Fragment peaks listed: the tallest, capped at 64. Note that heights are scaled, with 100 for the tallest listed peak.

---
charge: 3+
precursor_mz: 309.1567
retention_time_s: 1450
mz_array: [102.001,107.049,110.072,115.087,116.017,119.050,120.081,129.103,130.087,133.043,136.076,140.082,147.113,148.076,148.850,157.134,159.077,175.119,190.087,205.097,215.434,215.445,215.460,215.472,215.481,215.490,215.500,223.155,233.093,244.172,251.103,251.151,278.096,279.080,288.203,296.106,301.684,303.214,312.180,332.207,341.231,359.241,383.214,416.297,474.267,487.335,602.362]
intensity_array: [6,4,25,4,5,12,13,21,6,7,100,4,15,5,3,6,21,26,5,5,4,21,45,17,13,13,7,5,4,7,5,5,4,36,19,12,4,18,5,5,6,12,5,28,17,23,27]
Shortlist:
1. C(+57.02)YDALRK 0.99
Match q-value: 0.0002
Protein's organism: Homo sapiens
Neutral mass: 924.448 Da
Explained peaks: y1 147.11, y2 303.21, y3 416.30, y4 487.34, y4 2+ 244.17, y5 602.36, y5 2+ 301.68, y6 2+ 383.21, y1-H2O 129.10, y1-NH3 130.09, a1 133.04, a2 296.11, internal-ALR 341.23, imm Y 136.08

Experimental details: Sample details: material: SDS-PAGE gel band of immunoprecipitate; treatment: immunoprecipitation with monoclonal antibody; extract: antibody pull-down, in-gel digest. Protease used: trypsin. Which fragmentation method? HCD.